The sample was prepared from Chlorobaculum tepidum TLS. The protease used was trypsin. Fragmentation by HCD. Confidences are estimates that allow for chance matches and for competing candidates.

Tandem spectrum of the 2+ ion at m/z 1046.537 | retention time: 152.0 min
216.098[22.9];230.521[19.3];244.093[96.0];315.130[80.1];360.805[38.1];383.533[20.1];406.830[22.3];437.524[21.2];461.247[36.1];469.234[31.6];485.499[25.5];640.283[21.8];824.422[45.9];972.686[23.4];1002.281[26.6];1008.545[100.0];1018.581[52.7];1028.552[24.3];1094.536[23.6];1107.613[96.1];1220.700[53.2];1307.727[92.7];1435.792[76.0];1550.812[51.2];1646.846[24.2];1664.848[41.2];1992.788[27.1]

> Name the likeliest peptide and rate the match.
NEALNDGASIVALSYIASQR (99%)

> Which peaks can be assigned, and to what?
a2 at 216.098, b2 at 244.093, b3 at 315.130, y4 at 461.247, y7 at 824.422, y9 at 1008.545, y10 at 1107.613, y11 at 1220.700, y12 at 1307.727, y14 at 1435.792, y15 at 1550.812, y16-H2O at 1646.846, y16 at 1664.848

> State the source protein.
Enoyl-[acyl-carrier-protein] reductase [NADH] (fabI, Q8KFH6), residues 140 to 159.

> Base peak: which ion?
Ion: y9. m/z: 1008.545. Corresponds to the last 9 residues (ALSYIASQR), charge 1+.

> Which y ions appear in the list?
y4, y7, y9, y10, y11, y12, y14, y15 and y16.